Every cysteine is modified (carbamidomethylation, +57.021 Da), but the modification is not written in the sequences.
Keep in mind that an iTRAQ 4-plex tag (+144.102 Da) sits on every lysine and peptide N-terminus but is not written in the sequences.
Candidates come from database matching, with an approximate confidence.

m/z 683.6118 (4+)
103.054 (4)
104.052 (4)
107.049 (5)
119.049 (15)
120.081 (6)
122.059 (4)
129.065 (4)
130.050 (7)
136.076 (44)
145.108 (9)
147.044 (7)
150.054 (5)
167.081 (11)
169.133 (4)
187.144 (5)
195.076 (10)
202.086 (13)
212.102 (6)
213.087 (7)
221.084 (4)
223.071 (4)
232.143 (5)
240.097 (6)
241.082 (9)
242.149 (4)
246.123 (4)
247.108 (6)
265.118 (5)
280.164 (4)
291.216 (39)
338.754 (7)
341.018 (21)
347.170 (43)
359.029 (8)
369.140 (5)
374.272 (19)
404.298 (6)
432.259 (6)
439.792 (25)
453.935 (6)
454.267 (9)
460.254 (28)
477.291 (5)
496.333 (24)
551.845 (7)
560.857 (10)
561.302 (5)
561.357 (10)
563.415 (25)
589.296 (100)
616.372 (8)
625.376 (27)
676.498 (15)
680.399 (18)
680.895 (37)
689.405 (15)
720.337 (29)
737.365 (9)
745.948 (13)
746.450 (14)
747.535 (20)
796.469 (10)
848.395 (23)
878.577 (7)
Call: SDLEMQYETLQEELMALKK
Probability: 0.99
Mods: only the fixed ones; Elemental formula: C111[13C]9H199N26[15N]3O38S2; Taxon: Homo sapiens; Order taken from the database: Y7-E8
Identified fragments:
589.30,b4
136.08,immonium Y
347.17,b2
291.22,y1
680.90,y9-NH3++
720.34,b5
460.25,b3
625.38,y8++
439.79,y5++
563.42,y2
496.33,y6++
848.40,b6
747.54,y4
374.27,y4++
680.40,y9-H2O++
676.50,y3
689.41,y9++
746.45,y10++ M+1
745.95,y10++
561.36,y7++ M+1
796.47,y11++
560.86,y7++
145.11,intact tag
616.37,y8-H2O++
878.58,y5
338.75,y3++
551.85,y7-H2O++
432.26,a3
232.14,b1
561.30,a4
104.05,immonium M
242.15,internal LQ

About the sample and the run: The sample is from Homo sapiens. Recorded for this sample: material: brain vessel tissue; groups in itraq mix: control and three intracranial aneurysm subgroups (pooled). Protease: trypsin. Which instrument and fragmentation? LTQ Orbitrap and HCD.